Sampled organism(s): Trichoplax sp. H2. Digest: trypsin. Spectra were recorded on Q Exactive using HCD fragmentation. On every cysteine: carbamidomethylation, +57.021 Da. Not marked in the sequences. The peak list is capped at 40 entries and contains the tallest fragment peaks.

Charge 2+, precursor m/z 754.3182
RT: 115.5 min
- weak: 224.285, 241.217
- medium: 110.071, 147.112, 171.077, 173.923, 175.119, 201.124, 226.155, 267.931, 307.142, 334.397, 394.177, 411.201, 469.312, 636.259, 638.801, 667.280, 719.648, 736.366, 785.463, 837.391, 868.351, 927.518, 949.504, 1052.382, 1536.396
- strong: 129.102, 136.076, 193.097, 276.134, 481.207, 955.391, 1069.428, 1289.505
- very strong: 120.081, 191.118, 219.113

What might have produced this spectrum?
FAGYNSNSWSSCK - 0.99

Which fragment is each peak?
147.112 [y1] | 307.142 [y2] | 394.177 [y3] | 481.207 [y4] | 667.280 [y5] | 868.351 [y7] | 955.391 [y8] | 1069.428 [y9] | 1289.505 [y11] | 219.113 [b2] | 276.134 [b3] | 129.102 [y1-H2O] | 636.259 [y11-H2O²⁺] | 191.118 [a2] | 120.081 [immonium F] | 136.076 [immonium Y]